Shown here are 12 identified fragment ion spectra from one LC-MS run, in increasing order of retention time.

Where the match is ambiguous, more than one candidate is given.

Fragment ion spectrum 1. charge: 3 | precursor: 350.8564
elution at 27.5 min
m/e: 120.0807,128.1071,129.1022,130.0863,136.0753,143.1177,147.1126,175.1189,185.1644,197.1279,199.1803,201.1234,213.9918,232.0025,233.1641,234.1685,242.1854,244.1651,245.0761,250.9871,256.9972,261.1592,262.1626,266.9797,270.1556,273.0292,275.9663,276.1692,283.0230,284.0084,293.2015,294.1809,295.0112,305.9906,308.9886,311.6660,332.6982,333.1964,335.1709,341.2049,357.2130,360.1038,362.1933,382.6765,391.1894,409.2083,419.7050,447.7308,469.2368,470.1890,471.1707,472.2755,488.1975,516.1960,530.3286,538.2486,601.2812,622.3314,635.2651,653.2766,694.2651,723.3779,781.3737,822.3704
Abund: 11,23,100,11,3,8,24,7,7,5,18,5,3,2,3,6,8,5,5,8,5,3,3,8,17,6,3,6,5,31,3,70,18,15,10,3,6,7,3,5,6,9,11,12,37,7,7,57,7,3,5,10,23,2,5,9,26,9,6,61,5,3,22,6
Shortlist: {"(+43.01)-IIKDEDFK": 0.90}
Modifications: carbamylation on the N-terminus
Formula: C47H75N11O16
Measured neutral mass: 1049.547 Da
Peak labels:
129.1022  a1
294.1809  y2
653.2766  y5
447.7308  y7++
391.1894  y6++
147.1126  y1
488.1975  int KDED
781.3737  y6
382.6765  y6-NH3++
130.0863  y1-NH3
120.0807  F immonium
360.1038  int DED
538.2486  y4
242.1854  a2
409.2083  y3
357.2130  int IKD
635.2651  y5-H2O
276.1692  y2-H2O
245.0761  int DE

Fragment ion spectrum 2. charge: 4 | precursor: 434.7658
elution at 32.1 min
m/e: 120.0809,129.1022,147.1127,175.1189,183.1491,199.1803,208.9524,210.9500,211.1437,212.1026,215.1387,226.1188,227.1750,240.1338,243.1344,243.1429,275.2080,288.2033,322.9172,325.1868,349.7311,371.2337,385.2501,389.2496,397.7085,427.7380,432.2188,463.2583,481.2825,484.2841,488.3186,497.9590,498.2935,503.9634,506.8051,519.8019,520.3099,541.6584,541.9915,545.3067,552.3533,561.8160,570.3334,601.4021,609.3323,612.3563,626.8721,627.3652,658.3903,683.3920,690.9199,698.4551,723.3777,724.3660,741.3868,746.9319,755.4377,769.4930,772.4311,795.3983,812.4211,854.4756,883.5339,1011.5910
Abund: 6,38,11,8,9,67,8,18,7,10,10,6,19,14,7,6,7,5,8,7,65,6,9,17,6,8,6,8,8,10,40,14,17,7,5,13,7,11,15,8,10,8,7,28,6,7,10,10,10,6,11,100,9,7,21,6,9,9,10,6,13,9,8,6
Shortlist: {"IIEKIQGANAPLVNKK": 0.99}
Modifications: none
Formula: C78H138N22O22
Measured neutral mass: 1735.034 Da
Peak labels:
698.4551  y6
199.1803  a2
349.7311  y6++
488.3186  y4
129.1022  y1-H2O
601.4021  y5
227.1750  b2
389.2496  y3
541.9915  y15+++ isotope
519.8019  b10++
690.9199  y13++
147.1127  y1
541.6584  y15+++
626.8721  y12++
215.1387  int IE-CO
552.3533  int PLVNK
484.2841  b9++
769.4930  y7
385.2501  y7++
183.1491  int PL-CO
755.4377  y14++
883.5339  y8
561.8160  y11-NH3++
211.1437  int PL
570.3334  y11++
243.1344  int IE
503.9634  y14+++
275.2080  y2
243.1429  int NK
1011.5910  y10
746.9319  y14-NH3++

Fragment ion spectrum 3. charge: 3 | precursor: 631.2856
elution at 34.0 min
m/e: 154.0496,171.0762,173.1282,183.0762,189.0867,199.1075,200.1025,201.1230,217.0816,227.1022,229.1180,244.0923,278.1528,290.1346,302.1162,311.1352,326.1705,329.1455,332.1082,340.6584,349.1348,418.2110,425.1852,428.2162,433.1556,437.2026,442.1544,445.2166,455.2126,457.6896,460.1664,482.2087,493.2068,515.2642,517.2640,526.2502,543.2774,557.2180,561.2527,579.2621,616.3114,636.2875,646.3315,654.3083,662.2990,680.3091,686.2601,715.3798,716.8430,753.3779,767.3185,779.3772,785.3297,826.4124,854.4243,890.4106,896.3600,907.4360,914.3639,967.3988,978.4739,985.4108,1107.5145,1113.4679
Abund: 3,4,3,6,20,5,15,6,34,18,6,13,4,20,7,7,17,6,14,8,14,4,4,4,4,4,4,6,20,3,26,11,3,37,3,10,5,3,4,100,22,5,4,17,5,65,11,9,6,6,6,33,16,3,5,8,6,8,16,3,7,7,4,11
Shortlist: {"SEDQPEVEAQVTPGM(+15.99)MK": 0.90, "SEDQPEVEAQVTPGMM(+15.99)K": 0.10}
Modifications: oxidation on M15
Formula: C77H126N20O31S2
Measured neutral mass: 1890.835 Da
Peak labels under the best match:
579.2621  y5
680.3091  y6
515.2642  y5-CH4SO
217.0816  b2
779.3772  y7
460.1664  b4
616.3114  y6-CH4SO
290.1346  y5++
455.2126  int PEVE
189.0867  a2
227.1022  int PE
654.3083  int PEVEAQ
326.1705  int PEV
914.3639  b8
785.3297  b7
200.1025  int AQ
332.1082  b3
244.0923  int DQ
686.2601  b6
1113.4679  b10
482.2087  y4
526.2502  int PEVEA
715.3798  y7-CH4SO
340.6584  y6++
890.4106  y8-NH3
907.4360  y8
978.4739  y9
311.1352  int EAQ-H2O
985.4108  b9
302.1162  int PGM(+15.99)
229.1180  int EV
201.1230  int VT
445.2166  y8-H2O++
767.3185  b7-H2O
716.8430  y13++
329.1455  int EAQ
896.3600  b8-H2O
199.1075  int TP
662.2990  y6-H2O
428.2162  int VEAQ
418.2110  y4-CH4SO
433.1556  int PGM(+15.99)M
442.1544  b4-H2O
1107.5145  y10
278.1528  y2
425.1852  y3
967.3988  b9-H2O
173.1282  int VT-CO
557.2180  b5

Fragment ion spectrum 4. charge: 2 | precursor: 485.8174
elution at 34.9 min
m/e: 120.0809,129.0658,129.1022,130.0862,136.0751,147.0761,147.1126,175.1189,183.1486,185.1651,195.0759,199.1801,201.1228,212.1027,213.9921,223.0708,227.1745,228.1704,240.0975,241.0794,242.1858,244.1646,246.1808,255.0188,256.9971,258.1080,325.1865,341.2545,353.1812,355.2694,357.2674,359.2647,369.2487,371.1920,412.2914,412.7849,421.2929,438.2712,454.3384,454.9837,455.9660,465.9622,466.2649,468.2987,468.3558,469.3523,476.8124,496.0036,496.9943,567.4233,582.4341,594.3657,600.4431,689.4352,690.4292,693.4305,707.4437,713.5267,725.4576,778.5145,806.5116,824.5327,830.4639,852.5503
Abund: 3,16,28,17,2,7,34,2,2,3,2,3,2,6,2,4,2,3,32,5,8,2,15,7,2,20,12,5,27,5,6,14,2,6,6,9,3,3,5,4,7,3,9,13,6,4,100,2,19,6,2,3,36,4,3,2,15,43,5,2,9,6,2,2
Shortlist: {"EQILKIVK": 0.98}
Modifications: none
Formula: C45H83N11O12
Measured neutral mass: 969.620 Da
Peak labels:
476.8124  prec-H2O++
713.5267  y6
600.4431  y5
147.1126  y1
240.0975  b2-H2O
129.1022  y1-H2O
353.1812  b3-H2O
258.1080  b2
130.0862  y1-NH3
246.1808  y2
707.4437  b6-H2O
359.2647  y3
466.2649  b4-H2O
806.5116  b7-H2O
412.7849  y7-NH3++
242.1858  int LK
468.3558  int ILKI
371.1920  b3
357.2674  y6++
454.3384  int LKIV
355.2694  int ILK
241.0794  b2-NH3
341.2545  y3-H2O
725.4576  b6
469.3523  y4-H2O
199.1801  int IL-CO
228.1704  y2-H2O
421.2929  y7++
594.3657  b5-H2O
227.1745  int IL

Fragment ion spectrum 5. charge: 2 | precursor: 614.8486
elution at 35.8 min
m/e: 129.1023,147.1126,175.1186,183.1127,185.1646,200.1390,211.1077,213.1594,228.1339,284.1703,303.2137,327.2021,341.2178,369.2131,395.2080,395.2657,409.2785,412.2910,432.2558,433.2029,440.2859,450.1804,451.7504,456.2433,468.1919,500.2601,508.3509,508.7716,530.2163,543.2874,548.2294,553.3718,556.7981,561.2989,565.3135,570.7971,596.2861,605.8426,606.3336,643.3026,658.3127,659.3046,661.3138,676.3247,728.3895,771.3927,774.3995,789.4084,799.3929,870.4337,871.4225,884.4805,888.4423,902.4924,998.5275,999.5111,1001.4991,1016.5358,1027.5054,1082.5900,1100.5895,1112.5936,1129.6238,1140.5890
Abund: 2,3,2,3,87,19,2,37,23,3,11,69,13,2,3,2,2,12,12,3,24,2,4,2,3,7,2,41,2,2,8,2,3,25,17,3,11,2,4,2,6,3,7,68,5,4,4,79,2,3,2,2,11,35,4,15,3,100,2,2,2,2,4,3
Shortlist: {"VINLIDEERK": 0.99}
Modifications: none
Formula: C53H93N15O18
Measured neutral mass: 1227.683 Da
Peak labels:
1016.5358  y8
185.1646  a2
789.4084  y6
327.2021  b3
676.3247  y5
508.7716  y8++
213.1594  b2
902.4924  y7
561.2989  y4
440.2859  b4
228.1339  int IN
200.1390  int IN-CO
565.3135  y9++
999.5111  y8-NH3
341.2178  int INL
432.2558  y3
412.2910  a4
303.2137  y2
500.2601  y8-NH3++
658.3127  y5-H2O
606.3336  prec-NH3++
998.5275  y8-H2O
451.7504  y7++
1129.6238  y9
771.3927  y6-H2O
395.2080  y6++
659.3046  y5-NH3
556.7981  y9-NH3++
147.1126  y1
129.1023  y1-H2O
1082.5900  b9
543.2874  y4-H2O
553.3718  b5
884.4805  y7-H2O
456.2433  int NLID
1112.5936  y9-NH3
530.2163  int DEER
605.8426  prec-H2O++

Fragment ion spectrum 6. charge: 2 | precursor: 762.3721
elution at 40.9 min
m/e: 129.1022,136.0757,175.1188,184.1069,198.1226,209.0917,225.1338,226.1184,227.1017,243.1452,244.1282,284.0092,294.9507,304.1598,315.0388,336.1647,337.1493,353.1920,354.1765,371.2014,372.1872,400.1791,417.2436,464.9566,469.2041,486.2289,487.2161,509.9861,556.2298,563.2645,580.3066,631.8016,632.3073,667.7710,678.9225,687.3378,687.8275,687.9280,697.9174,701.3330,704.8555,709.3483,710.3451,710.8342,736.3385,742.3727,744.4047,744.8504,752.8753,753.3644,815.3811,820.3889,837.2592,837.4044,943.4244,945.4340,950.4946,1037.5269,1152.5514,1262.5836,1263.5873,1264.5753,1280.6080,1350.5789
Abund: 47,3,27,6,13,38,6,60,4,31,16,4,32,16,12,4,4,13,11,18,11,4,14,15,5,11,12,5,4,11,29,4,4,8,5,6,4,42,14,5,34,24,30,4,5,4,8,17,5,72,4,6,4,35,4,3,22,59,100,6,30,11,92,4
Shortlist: {"N(+0.98)KQDSLQEYLER": 0.90, "NKQDSLQEYLER picked at isotope +1": 0.10}
Modifications: deamidation on N1
Formula: C64H102N18O25
Measured neutral mass: 1522.730 Da
Peak labels under the best match:
1152.5514  y9
1280.6080  y10
753.3644  prec-H2O++
226.1184  b2-H2O
1037.5269  y8
837.4044  y6
704.8555  y11++
1263.5873  y10-NH3
580.3066  y4
175.1188  y1
709.3483  y5
950.4946  y7
244.1282  b2
304.1598  y2
417.2436  y3
487.2161  b4
354.1765  b3-H2O
372.1872  b3
1262.5836  y10-H2O
687.3378  b6
820.3889  y6-NH3
469.2041  b4-H2O
632.3073  y10-H2O++ isotope
815.3811  b7
631.8016  y10-H2O++
556.2298  b5-H2O
227.1017  b2-NH3
136.0757  Y immonium

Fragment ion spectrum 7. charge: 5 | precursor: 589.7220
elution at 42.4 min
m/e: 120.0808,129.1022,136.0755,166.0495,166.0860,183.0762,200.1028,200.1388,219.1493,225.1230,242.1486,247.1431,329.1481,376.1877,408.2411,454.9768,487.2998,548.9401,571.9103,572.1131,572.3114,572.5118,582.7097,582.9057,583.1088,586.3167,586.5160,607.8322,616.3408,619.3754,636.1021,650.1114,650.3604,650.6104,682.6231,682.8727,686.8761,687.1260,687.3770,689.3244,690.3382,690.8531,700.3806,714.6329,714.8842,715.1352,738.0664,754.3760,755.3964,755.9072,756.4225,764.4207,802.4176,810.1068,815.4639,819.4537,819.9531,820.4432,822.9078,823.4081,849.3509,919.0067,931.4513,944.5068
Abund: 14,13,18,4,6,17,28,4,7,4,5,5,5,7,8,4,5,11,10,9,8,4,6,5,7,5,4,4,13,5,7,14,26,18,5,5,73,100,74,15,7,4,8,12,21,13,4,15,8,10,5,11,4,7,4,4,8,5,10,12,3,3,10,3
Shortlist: {"AQFGISKLKNIVHGASNAYEAKEVVNR picked at isotope +1": 0.90}
Modifications: none
Formula: C130H211N39O39
Measured neutral mass: 2943.574 Da (M+1 peak)
Peak labels:
200.1028  b2
136.0755  Y immonium
183.0762  b2-NH3
754.3760  y14++
120.0808  F immonium
616.3408  y5
823.4081  y15++ isotope
548.9401  y15+++
822.9078  y15++
408.2411  y7++
700.3806  y19+++
690.3382  y12++
487.2998  y4
738.0664  y20+++
815.4639  y7
944.5068  y8
919.0067  b18++

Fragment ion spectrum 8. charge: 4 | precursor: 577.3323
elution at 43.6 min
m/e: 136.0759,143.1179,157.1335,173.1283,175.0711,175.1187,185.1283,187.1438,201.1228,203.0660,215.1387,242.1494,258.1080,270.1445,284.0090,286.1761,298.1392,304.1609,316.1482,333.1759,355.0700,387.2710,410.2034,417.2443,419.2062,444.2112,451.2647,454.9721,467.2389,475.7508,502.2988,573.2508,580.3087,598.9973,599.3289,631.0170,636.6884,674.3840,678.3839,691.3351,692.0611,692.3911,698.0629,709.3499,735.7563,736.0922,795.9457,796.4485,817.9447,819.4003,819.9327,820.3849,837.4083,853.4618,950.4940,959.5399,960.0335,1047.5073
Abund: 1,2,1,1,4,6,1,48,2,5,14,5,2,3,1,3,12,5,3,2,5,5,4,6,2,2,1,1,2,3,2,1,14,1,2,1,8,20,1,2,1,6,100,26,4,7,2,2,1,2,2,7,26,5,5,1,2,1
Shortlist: {"TLALLRPNLFHERKDDVLR": 0.99}
Modifications: none
Formula: C103H172N32O28
Measured neutral mass: 2305.300 Da
Peak labels:
698.0629  y17+++
187.1438  a2
674.3840  y16+++
215.1387  b2
636.6884  y15+++
736.0922  y18+++ isotope
175.1187  y1
387.2710  y3
735.7563  y18+++
286.1761  b3
599.3289  y14+++ isotope
819.9327  y13++
502.2988  y4
598.9973  y14+++
157.1335  int LA-CO
185.1283  int LA
451.2647  y7++
Probable second peptide in the scan: DSLQEYLER, 2+, precursor 576.78. Ions: b2 203.0660, y2 304.1609, b3 316.1482, y3 417.2443, b4 444.2112, b5 573.2508, y4 580.3087, y5 709.3499, y6 837.4083, y7 950.4940

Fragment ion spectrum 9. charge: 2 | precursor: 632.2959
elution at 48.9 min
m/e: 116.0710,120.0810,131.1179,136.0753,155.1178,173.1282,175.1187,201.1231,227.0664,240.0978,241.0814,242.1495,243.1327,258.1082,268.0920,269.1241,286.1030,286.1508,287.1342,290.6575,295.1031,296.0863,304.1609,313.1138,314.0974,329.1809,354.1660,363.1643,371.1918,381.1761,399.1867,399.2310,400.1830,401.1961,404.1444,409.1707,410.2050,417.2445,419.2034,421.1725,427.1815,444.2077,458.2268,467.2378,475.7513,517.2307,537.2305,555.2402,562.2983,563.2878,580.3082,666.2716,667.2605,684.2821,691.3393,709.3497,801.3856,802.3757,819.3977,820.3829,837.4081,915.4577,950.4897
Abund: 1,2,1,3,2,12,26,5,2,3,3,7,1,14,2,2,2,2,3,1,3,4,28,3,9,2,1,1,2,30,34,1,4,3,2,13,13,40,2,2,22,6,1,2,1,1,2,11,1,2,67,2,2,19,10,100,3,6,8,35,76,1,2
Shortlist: {"(-17.03)-QDSLQEYLER": 0.99}
Modifications: cyclisation to pyroglutamate on the N-terminus
Formula: C54H82N14O21
Measured neutral mass: 1262.577 Da
Peak labels:
709.3497  y5
837.4081  y6
580.3082  y4
417.2445  y3
820.3829  y6-NH3
399.1867  a4
304.1609  y2
175.1187  y1
427.1815  b4
684.2821  b6
258.1082  int QE
409.1707  b4-H2O
410.2050  y6-H2O++
173.1282  int SL-CO
555.2402  b5
691.3393  y5-H2O
314.0974  b3
819.3977  y6-H2O
242.1495  int LQ
444.2077  int DSLQ
201.1231  int SL
296.0863  b3-H2O
287.1342  y2-NH3
136.0753  Y immonium
240.0978  int QE-H2O
421.1725  int QEY
666.2716  b6-H2O
329.1809  int SLQ
286.1030  a3
227.0664  b2
419.2034  y6++
667.2605  b6-NH3
286.1508  y2-H2O
950.4897  y7
537.2305  b5-H2O
467.2378  y7-NH3++
371.1918  int LQE
458.2268  int SLQE
399.2310  y3-H2O
475.7513  y7++
562.2983  y4-H2O
243.1327  int LE

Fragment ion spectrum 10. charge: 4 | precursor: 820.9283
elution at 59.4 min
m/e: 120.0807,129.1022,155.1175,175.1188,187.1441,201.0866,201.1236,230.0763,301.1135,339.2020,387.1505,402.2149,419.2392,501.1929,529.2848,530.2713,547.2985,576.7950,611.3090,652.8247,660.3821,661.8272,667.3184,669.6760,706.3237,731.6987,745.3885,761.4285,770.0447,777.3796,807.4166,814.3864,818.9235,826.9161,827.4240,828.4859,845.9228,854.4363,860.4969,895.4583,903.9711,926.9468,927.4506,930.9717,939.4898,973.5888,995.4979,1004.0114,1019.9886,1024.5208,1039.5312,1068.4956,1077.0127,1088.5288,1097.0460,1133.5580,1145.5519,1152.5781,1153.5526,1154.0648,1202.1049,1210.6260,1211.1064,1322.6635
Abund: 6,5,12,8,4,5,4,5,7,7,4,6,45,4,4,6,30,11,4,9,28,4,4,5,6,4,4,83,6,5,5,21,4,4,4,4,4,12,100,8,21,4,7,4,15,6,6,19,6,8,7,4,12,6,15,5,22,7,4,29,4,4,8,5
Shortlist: {"(+42.01)-LKNELNEDEILHFAVAEADNIVTLQPFR": 0.90}
Modifications: acetylation on the N-terminus
Formula: C147H230N38O47
Measured neutral mass: 3279.684 Da
Peak labels:
860.4969  y7
761.4285  y6
419.2392  y3
547.2985  y4
660.3821  y5
1145.5519  b20-H2O++
175.1188  y1
1211.1064  b21++
895.4583  b15-H2O++
339.2020  int LQP
301.1135  int ADN
973.5888  y8
995.4979  b17-H2O++
770.0447  b20+++
1088.5288  b19-H2O++
530.2713  y4-NH3
402.2149  y3-NH3
120.0807  F immonium
230.0763  int DN
201.0866  int AE
529.2848  y4-H2O
845.9228  b14-H2O++
201.1236  int VT
387.1505  int AEAD
930.9717  b16-H2O++
1202.1049  b21-H2O++

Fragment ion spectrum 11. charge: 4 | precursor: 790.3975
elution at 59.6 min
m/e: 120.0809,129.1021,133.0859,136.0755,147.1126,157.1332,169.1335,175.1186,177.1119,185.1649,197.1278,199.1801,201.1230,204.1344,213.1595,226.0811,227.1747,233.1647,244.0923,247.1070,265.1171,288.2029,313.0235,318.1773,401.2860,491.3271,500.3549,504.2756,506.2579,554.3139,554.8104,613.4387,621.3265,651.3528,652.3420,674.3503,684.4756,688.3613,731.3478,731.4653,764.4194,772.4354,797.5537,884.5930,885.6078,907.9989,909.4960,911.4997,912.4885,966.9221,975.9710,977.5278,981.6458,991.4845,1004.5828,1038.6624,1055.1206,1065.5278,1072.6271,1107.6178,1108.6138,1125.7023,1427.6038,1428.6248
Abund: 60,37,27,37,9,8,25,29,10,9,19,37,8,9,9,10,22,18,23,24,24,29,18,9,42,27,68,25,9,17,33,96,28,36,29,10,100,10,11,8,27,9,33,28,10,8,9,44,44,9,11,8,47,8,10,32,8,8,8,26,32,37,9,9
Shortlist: {"EYENEDYFNKLIENMTSGPSLALVLLR": 0.99}
Modifications: none
Formula: C141H220N34O46S
Measured neutral mass: 3157.561 Da
Peak labels:
684.4756  y6
613.4387  y5
500.3549  y4
120.0809  F immonium
981.6458  y9
401.2860  y3
1125.7023  y11
199.1801  int LI-CO
136.0755  Y immonium
797.5537  y7
1038.6624  y10
175.1186  y1
288.2029  y2
884.5930  y8
491.3271  y9++
265.1171  a2
244.0923  int EN
227.1747  int LI
226.0811  int EN-H2O
1427.6038  b11-H2O
185.1649  int LV-CO
213.1595  int LV
966.9221  b15++
201.1230  int SL

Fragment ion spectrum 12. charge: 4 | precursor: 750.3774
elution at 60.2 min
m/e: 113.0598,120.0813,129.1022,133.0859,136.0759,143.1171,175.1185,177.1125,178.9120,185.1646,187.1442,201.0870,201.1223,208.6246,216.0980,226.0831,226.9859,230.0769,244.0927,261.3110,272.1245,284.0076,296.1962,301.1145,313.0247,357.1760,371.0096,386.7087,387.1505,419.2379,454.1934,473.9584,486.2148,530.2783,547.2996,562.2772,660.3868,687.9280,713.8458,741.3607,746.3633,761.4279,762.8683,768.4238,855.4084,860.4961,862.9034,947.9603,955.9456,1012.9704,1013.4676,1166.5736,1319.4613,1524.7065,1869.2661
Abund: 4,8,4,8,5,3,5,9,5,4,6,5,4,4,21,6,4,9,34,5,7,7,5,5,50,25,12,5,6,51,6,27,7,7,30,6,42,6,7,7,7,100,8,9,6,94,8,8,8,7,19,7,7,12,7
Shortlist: {"NELNEDEILHFAVAEADNIVTLQPFR picked at isotope +1": 0.85}
Modifications: none
Formula: C133H205N35O44
Measured neutral mass: 2997.480 Da (M+1 peak)
Peak labels:
761.4279  y6
860.4961  y7
419.2379  y3
660.3868  y5
244.0927  b2
547.2996  y4
357.1760  b3
216.0980  a2
1013.4676  b18++ isotope
1524.7065  b13
230.0769  int DN
862.9034  b15++
120.0813  F immonium
762.8683  b13++
955.9456  b17++
530.2783  y4-NH3
1012.9704  b18++
272.1245  int AEA
486.2148  int ELNE
226.0831  b2-H2O
387.1505  int AEAD
454.1934  b4-NH3
301.1145  int ADN
201.0870  int AE
175.1185  y1
201.1223  int VT

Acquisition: Origin (species): Homo sapiens. Enzyme: trypsin. Method used for fragmentation: HCD.